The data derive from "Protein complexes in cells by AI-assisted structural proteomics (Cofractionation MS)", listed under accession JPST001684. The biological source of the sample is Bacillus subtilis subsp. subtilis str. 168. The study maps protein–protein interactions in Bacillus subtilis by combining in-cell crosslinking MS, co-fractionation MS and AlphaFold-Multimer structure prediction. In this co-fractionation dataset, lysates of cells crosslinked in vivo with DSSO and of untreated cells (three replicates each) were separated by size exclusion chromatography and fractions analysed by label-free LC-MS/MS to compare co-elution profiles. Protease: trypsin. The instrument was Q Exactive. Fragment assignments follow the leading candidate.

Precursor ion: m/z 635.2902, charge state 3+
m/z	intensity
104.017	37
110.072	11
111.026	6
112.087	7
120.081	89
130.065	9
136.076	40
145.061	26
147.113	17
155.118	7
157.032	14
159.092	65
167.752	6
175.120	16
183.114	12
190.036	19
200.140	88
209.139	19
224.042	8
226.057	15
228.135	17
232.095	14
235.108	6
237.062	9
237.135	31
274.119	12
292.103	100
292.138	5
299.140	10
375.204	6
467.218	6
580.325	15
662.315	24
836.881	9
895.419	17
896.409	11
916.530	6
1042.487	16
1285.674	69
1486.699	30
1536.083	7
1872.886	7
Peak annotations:
Imm-R-NH3	112.087
Imm-Y	136.076
b2	145.061
Imm-W	159.092
y1	175.120
b3	232.095
y11++	662.315
b14++	836.881
y12	1486.699
Best match: SGSWYSYEEERLGQGR, strong, 90%
Chemical formula: C82H118N24O29
Theoretical neutral mass: 1902.8497 Da
Intensity explained: 25%
Cleavages seen: 6 of 15
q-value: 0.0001
Protein: Protein RecA (recA, P16971)
Organism: Bacillus subtilis
Order taken from the database: S1-G2, S6-Q14